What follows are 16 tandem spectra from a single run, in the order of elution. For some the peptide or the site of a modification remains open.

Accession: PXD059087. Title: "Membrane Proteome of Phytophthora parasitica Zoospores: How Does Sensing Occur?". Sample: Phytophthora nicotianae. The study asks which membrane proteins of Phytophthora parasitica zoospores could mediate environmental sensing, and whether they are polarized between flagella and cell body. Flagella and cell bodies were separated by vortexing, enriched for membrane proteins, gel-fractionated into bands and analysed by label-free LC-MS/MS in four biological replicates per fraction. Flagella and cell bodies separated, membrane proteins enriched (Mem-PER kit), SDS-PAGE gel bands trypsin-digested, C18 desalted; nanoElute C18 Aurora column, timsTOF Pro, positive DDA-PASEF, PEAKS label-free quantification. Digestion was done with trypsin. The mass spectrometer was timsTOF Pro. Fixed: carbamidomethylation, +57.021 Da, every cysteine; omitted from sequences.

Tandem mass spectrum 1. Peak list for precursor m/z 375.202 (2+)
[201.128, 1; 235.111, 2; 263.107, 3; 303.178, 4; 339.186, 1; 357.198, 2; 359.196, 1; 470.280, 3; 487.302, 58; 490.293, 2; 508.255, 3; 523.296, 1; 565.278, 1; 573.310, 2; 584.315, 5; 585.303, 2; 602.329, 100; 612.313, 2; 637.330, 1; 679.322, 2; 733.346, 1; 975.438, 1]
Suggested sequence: FDVAAAR
Certainty: likely
Not ruled out: none in contention
Ions assigned:
235.111  a(2)
263.107  b(2)
470.280  y(5)-NH3
487.302  y(5)
584.315  y(6)-H2O
585.303  y(6)-NH3
602.329  y(6)

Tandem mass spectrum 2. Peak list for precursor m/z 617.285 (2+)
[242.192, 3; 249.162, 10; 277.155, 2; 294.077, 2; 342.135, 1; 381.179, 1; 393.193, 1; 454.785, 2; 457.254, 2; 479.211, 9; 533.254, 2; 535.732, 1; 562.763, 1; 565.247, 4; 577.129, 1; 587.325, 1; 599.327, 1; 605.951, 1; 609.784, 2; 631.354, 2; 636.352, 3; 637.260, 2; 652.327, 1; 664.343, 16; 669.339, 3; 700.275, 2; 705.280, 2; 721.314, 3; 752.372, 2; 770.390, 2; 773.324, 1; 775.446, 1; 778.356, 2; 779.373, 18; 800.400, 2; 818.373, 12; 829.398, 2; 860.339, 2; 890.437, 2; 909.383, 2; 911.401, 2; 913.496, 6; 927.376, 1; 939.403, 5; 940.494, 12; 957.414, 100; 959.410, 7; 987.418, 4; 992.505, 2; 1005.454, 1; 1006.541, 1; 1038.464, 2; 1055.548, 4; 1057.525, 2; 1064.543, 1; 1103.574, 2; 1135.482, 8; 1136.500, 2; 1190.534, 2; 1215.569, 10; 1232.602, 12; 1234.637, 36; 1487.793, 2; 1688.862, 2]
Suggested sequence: YIPSHATGIDC
Certainty: confident
Not ruled out: none in contention
Explained intensity: 42%
Ions assigned:
249.162  a(2)
277.155  b(2)
294.077  y(2)
393.193  internal-PSHA
479.211  y(9)²⁺
669.339  b(6)
752.372  b(7)-H2O
770.390  b(7)
773.324  y(7)
939.403  y(9)-H2O
940.494  b(9)
957.414  y(9)

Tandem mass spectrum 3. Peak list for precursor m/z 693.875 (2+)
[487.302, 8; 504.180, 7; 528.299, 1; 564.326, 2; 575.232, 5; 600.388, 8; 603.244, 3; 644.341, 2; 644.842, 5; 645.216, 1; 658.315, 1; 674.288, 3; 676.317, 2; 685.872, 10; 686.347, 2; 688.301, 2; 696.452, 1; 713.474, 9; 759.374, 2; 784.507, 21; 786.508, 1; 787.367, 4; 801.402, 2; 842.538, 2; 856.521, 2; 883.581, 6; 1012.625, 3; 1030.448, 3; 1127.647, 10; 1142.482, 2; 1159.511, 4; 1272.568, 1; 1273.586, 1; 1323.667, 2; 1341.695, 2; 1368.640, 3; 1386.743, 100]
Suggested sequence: VCDEVAIIPSKR
Certainty: confident
Not ruled out: none in contention
Explained intensity: 78%
Ions assigned:
487.302  y(4)
504.180  b(4)
564.326  y(10)²⁺
600.388  y(5)
603.244  b(5)
644.341  y(11)²⁺
674.288  b(6)
696.452  y(6)-NH3
713.474  y(6)
759.374  a(7)
784.507  y(7)
787.367  b(7)
883.581  y(8)
1012.625  y(9)
1127.647  y(10)
1386.743  precursor

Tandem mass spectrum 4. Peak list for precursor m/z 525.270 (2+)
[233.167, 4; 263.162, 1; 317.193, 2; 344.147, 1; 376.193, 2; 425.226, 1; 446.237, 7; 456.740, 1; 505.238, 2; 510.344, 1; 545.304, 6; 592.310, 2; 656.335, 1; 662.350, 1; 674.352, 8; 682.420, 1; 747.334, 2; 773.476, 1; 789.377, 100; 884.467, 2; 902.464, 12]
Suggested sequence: FIDEVEAAR
Certainty: confident
Not ruled out: none in contention
Explained intensity: 92%
Ions assigned:
233.167  a(2)
317.193  y(3)
344.147  internal-DEV
376.193  b(3)
446.237  y(4)
505.238  b(4)
545.304  y(5)
656.335  y(6)-H2O
674.352  y(6)
789.377  y(7)
884.467  y(8)-H2O
902.464  y(8)

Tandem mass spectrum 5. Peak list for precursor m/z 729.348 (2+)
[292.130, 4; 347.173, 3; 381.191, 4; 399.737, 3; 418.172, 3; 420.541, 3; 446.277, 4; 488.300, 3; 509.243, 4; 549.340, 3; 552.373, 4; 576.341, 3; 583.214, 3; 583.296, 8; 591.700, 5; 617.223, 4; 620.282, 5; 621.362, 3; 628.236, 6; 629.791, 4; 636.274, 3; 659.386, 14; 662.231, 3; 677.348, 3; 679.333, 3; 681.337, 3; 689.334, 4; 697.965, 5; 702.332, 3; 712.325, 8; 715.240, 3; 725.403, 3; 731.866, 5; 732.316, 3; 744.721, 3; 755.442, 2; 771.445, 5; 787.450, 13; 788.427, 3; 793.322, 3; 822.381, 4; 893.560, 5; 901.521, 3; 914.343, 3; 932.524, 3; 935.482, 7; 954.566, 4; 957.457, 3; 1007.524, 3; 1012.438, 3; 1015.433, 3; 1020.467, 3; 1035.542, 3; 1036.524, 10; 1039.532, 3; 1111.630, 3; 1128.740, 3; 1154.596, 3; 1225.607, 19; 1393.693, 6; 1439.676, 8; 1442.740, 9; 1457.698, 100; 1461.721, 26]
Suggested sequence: AYGMTM[+15.9949]QNVASIR
Certainty: probable
Not ruled out: none in contention
Explained intensity: 35%
Ions assigned:
292.130  b(3)
446.277  y(4)
659.386  y(6)
787.450  y(7)
1012.438  b(9)
1035.542  y(9)
1457.698  precursor

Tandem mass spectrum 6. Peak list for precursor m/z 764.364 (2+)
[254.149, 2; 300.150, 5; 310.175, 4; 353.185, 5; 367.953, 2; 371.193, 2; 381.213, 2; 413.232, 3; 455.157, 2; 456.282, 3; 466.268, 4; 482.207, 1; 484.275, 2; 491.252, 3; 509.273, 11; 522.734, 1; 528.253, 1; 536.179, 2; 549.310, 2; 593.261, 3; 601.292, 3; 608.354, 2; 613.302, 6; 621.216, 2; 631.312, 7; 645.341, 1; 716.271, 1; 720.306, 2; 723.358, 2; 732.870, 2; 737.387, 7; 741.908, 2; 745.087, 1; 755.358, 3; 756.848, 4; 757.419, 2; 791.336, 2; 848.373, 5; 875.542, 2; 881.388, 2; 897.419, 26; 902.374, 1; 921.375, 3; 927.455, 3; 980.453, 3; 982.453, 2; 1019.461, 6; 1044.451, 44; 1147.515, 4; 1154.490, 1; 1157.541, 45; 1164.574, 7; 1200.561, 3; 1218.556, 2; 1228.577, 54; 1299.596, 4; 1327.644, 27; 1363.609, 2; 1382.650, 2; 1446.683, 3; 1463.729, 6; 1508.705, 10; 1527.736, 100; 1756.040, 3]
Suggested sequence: EAVALM[+15.9949]CEVQAYK
Certainty: confident
Not ruled out: none in contention
Explained intensity: 60%
Ions assigned:
300.150  b(3)
310.175  y(2)
353.185  b(4)-H2O
371.193  b(4)
381.213  y(3)
456.282  a(5)
466.268  b(5)-H2O
484.275  b(5)
509.273  y(4)
522.734  y(8)²⁺
613.302  b(6)-H2O
631.312  b(6)
737.387  y(6)
755.358  precursor-H2O²⁺
791.336  b(7)
897.419  y(7)
902.374  b(8)-H2O
980.453  y(8)-CH4SO
1019.461  b(9)
1044.451  y(8)
1147.515  b(10)
1157.541  y(9)
1164.574  y(10)-CH4SO
1200.561  b(11)-H2O
1218.556  b(11)
1228.577  y(10)
1327.644  y(11)
1363.609  b(12)-H2O

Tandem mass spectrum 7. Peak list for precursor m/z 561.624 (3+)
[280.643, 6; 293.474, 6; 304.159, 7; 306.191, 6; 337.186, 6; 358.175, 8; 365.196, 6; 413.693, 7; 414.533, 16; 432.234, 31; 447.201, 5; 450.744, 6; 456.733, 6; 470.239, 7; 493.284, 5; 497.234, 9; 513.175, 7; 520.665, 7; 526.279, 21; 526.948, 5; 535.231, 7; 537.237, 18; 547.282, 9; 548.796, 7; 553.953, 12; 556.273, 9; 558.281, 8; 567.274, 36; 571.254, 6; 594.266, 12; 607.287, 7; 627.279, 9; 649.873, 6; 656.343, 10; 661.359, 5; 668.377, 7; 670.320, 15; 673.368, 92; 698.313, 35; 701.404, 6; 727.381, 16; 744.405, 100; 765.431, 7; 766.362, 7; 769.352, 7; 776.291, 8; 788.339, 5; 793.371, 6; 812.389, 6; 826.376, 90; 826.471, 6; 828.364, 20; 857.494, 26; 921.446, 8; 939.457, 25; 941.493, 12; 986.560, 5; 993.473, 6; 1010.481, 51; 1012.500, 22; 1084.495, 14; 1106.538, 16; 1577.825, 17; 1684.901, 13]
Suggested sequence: MIHNAMQLALQQER
Certainty: confident
Not ruled out: none in contention
Explained intensity: 59%
Protein: Uncharacterized protein (AM587_10004342, W2NE19)
Species: Phytophthora nicotianae
Ions assigned:
280.643  y(4)²⁺
304.159  y(2)
337.186  y(5)²⁺
365.196  internal-IHN
413.693  b(7)²⁺
470.239  b(8)²⁺
493.284  y(8)²⁺
497.234  b(9)-NH3²⁺
567.274  b(5)
656.343  y(5)-NH3
670.320  a(6)
673.368  y(5)
698.313  b(6)
727.381  y(6)-NH3
744.405  y(6)
826.376  b(7)
857.494  y(7)
921.446  b(8)-H2O
939.457  b(8)
993.473  b(9)-NH3
1010.481  b(9)
1106.538  b(10)-NH3

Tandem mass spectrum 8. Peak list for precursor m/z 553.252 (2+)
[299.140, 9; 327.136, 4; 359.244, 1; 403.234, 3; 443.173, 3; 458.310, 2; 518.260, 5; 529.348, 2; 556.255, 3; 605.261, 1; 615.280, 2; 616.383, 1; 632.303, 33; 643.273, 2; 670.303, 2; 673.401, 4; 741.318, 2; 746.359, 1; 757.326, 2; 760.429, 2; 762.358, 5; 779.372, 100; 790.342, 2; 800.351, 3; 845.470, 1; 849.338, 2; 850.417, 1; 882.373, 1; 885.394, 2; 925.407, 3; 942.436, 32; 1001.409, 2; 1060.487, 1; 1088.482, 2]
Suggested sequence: YYFNDLDR
Certainty: confident
Not ruled out: none in contention
Explained intensity: 79%
Ions assigned:
299.140  a(2)
327.136  b(2)
403.234  y(3)
518.260  y(4)
615.280  y(5)-NH3
632.303  y(5)
779.372  y(6)
925.407  y(7)-NH3
942.436  y(7)

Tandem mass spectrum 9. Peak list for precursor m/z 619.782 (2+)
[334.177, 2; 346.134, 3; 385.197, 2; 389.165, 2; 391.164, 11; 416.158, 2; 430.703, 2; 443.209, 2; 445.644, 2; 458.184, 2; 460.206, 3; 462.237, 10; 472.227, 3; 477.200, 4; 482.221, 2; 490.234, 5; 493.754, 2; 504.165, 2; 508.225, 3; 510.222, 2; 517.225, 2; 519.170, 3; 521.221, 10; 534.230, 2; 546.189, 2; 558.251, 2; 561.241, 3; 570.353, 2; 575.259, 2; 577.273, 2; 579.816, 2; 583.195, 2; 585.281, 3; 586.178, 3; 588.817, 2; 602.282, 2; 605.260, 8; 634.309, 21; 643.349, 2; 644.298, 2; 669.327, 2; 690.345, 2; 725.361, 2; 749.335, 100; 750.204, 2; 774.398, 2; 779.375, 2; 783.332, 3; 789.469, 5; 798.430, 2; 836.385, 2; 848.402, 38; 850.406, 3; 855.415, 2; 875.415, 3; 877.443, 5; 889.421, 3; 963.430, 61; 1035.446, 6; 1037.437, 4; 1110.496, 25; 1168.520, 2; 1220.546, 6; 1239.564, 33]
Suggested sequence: AGFDVDIDDSGK
Certainty: confident
Not ruled out: none in contention
Explained intensity: 68%
Ions assigned:
389.165  y(4)-NH3
391.164  b(4)
462.237  a(5)
472.227  b(5)-H2O
477.200  internal-FDVD
482.221  y(9)²⁺
490.234  b(5)
521.221  y(5)
575.259  y(11)-H2O²⁺
605.260  b(6)
634.309  y(6)
749.335  y(7)
848.402  y(8)
963.430  y(9)
1035.446  b(10)
1110.496  y(10)

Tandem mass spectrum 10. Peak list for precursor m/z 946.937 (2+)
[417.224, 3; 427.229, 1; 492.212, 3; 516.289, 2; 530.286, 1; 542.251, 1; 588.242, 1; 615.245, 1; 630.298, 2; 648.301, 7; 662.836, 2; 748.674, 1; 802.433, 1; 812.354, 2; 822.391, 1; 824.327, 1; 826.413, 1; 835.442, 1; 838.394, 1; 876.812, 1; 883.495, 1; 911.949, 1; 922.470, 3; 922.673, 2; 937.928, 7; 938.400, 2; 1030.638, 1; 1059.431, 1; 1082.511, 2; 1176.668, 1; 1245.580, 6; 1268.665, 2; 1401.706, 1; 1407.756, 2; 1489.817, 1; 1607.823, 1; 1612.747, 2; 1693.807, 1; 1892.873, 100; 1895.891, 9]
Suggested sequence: FASADGVYCSGYVVANGR
Certainty: probable
Not ruled out: none in contention
Explained intensity: 75%
Ions assigned:
417.224  y(4)
492.212  b(5)
516.289  y(5)
630.298  b(7)-H2O
648.301  b(7)
835.442  y(8)
922.470  y(9)
937.928  precursor-H2O²⁺
1082.511  y(10)
1245.580  y(11)
1892.873  precursor

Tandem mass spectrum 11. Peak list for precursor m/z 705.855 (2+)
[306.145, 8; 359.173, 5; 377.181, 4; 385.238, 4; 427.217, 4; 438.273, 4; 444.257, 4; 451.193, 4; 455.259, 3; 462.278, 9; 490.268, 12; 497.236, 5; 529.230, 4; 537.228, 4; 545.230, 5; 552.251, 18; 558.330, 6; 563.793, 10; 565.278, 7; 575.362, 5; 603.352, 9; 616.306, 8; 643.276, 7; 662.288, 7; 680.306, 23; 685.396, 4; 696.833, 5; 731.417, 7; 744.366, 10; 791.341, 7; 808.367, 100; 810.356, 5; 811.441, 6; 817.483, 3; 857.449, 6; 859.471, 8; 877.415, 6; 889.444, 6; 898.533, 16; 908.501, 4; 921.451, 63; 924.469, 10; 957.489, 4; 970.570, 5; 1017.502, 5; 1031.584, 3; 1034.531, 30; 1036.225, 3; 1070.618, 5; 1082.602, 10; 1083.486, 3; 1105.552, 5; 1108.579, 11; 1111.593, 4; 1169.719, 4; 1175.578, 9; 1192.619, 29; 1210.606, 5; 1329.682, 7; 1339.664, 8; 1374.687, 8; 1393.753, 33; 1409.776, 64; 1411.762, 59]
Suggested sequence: AFSALLQQTM[+15.9949]ER
Certainty: confident
Not ruled out: none in contention
Explained intensity: 51%
Protein: Beta-adaptin protein C (AM587_10008994, W2P8X7)
Species: Phytophthora nicotianae
Ions assigned:
306.145  b(3)
359.173  b(4)-H2O
377.181  b(4)
451.193  y(3)
490.268  b(5)
552.251  y(4)
603.352  b(6)
616.306  y(5)-CH4SO
662.288  y(5)-H2O
680.306  y(5)
731.417  b(7)
744.366  y(6)-CH4SO
791.341  y(6)-NH3
808.367  y(6)
857.449  y(7)-CH4SO
859.471  b(8)
921.451  y(7)
1017.502  y(8)-NH3
1034.531  y(8)
1105.552  y(9)
1175.578  y(10)-NH3
1192.619  y(10)
1339.664  y(11)

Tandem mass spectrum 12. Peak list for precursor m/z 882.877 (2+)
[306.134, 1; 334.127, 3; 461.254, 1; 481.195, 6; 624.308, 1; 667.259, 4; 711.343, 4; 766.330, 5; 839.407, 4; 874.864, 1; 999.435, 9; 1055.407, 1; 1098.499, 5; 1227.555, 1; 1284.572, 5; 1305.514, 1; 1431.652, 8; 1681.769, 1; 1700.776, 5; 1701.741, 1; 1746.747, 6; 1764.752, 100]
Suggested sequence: M[+15.9949]WFGEVCQSYTQGR
Certainty: confident
Not ruled out: none in contention
Explained intensity: 90%
Ions assigned:
306.134  a(2)
334.127  b(2)
461.254  y(4)
481.195  b(3)
624.308  y(5)
667.259  b(5)
711.343  y(6)
766.330  b(6)
839.407  y(7)
999.435  y(8)
1098.499  y(9)
1227.555  y(10)
1284.572  y(11)
1431.652  y(12)
1764.752  precursor

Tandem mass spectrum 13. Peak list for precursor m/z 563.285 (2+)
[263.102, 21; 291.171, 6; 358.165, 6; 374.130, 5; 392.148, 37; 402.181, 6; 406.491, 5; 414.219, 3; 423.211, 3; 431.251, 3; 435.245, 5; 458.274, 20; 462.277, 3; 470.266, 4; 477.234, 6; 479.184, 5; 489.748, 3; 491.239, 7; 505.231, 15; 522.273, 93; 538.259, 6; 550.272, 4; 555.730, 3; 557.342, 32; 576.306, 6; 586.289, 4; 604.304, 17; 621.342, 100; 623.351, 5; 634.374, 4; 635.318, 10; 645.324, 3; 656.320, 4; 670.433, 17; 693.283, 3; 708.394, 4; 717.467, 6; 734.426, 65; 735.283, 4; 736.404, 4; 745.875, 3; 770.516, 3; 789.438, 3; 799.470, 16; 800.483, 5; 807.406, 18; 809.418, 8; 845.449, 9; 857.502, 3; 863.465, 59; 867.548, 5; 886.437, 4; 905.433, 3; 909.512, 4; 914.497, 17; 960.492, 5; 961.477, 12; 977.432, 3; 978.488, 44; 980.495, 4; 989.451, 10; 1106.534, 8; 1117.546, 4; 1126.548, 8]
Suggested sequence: FDELVSLM[+15.9949]R
Certainty: confident
Not ruled out: none in contention
Explained intensity: 73%
Ions assigned:
263.102  b(2)
358.165  internal-DEL
374.130  b(3)-H2O
392.148  b(3)
435.245  y(3)
458.274  y(4)-CH4SO
477.234  a(4)
489.748  y(8)²⁺
505.231  b(4)
522.273  y(4)
557.342  y(5)-CH4SO
576.306  a(5)
586.289  b(5)-H2O
604.304  b(5)
621.342  y(5)
734.426  y(6)
799.470  y(7)-CH4SO
845.449  y(7)-H2O
863.465  y(7)
914.497  y(8)-CH4SO
960.492  y(8)-H2O
961.477  y(8)-NH3
978.488  y(8)

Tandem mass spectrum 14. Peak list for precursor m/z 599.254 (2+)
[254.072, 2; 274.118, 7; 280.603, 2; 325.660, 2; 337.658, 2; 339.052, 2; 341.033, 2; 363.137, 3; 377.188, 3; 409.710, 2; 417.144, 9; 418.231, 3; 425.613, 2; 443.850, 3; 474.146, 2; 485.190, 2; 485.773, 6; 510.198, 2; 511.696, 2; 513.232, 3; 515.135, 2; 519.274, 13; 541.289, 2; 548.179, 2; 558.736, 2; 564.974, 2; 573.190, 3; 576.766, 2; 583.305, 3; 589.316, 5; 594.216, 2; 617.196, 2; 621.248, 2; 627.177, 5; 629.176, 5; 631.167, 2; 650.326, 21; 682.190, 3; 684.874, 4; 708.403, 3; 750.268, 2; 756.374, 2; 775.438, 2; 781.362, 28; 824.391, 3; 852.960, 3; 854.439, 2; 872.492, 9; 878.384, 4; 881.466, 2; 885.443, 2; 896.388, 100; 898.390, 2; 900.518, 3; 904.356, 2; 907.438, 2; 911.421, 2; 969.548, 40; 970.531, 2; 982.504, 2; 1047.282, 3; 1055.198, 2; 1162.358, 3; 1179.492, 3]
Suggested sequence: DWDMMTAAEK
Certainty: confident
Not ruled out: none in contention
Explained intensity: 51%
Ions assigned:
274.118  a(2)
325.660  y(6)²⁺
417.144  b(3)
418.231  y(4)
519.274  y(5)
548.179  b(4)
650.326  y(6)
781.362  y(7)
878.384  y(8)-H2O
896.388  y(8)

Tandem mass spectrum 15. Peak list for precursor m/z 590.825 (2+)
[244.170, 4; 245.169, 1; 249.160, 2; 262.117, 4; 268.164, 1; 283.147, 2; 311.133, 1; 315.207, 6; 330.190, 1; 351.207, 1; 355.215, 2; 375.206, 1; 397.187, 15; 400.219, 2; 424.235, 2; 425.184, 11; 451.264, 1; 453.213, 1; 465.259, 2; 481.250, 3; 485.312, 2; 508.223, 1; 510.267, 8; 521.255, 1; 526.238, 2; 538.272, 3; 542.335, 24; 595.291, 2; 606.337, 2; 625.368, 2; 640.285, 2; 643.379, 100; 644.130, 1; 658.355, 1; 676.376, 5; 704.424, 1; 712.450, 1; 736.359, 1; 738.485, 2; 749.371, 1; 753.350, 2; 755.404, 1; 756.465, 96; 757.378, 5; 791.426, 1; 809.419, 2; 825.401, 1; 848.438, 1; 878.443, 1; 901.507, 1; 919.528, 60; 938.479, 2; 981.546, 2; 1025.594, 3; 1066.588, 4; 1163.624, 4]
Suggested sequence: GGFYITGGLAPK
Certainty: confident
Not ruled out: none in contention
Explained intensity: 82%
Ions assigned:
244.170  y(2)
262.117  b(3)
315.207  y(3)
397.187  a(4)
425.184  b(4)
451.264  y(9)-H2O²⁺
481.250  internal-GFYI
485.312  y(5)
538.272  b(5)
542.335  y(6)
625.368  y(7)-H2O
643.379  y(7)
753.350  b(8)
756.465  y(8)
848.438  b(9)-H2O
901.507  y(9)-H2O
919.528  y(9)
1066.588  y(10)

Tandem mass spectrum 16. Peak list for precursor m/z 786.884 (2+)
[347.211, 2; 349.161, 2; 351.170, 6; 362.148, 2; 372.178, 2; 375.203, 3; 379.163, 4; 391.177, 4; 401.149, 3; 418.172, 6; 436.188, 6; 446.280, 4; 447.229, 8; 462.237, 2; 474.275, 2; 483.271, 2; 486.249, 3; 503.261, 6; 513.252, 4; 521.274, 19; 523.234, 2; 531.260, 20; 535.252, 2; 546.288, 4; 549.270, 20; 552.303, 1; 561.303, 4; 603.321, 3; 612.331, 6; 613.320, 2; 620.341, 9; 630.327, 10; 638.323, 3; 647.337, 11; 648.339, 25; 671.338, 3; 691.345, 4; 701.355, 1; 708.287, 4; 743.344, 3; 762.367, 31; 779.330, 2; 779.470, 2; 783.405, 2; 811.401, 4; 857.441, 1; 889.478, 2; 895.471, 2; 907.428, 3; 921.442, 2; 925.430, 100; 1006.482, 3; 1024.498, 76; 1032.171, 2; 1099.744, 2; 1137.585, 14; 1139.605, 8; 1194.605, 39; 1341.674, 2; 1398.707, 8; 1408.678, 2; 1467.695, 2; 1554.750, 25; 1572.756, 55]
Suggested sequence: SSGFGLVYDTVNDAK
Certainty: confident
Not ruled out: none in contention
Explained intensity: 79%
Ions assigned:
351.170  a(4)
375.203  internal-GFGL
379.163  b(4)
418.172  b(5)-H2O
436.188  b(5)
521.274  a(6)
531.260  b(6)-H2O
546.288  y(5)
549.270  b(6)
620.341  a(7)
630.327  b(7)-H2O
647.337  y(6)
648.339  b(7)
671.338  y(12)²⁺
691.345  y(13)-NH3²⁺
762.367  y(7)
783.405  a(8)
811.401  b(8)
907.428  y(8)-H2O
925.430  y(8)
1006.482  y(9)-H2O
1024.498  y(9)
1137.585  y(10)
1194.605  y(11)
1341.674  y(12)
1398.707  y(13)
1572.756  precursor